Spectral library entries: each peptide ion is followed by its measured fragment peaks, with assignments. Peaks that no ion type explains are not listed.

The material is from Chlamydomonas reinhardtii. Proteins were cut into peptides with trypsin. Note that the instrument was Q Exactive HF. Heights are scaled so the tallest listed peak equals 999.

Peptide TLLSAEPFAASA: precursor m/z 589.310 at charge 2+
[
- 159.077 [336] y2-H2O
- 177.087 [666] y2
- 187.144 [999] a2
- 201.123 [42] internal LS
- 215.139 [567] b2
- 217.133 [171] internal PF-CO
- 230.113 [95] y3-H2O
- 245.129 [189] internal PF
- 248.125 [60] y3
- 288.118 [51] internal SAE
- 301.151 [57] y4-H2O
- 316.166 [359] internal PFA
- 328.222 [75] b3
- 387.202 [172] internal PFAA
- 397.244 [40] b4-H2O
- 401.204 [58] internal LSAE
- 468.281 [78] b5-H2O
- 474.234 [113] internal PFAAS
- 545.273 [138] y6-H2O
- 563.281 [153] y6
- 597.324 [152] b6-H2O
- 615.337 [188] b6
- 674.310 [39] y7-H2O
- 712.388 [140] b7
- 841.444 [71] b8-H2O
- 859.458 [134] b8
- 912.477 [60] b9-H2O
- 930.491 [65] b9
- 945.483 [122] y10-H2O
]
Estimated probability: 99%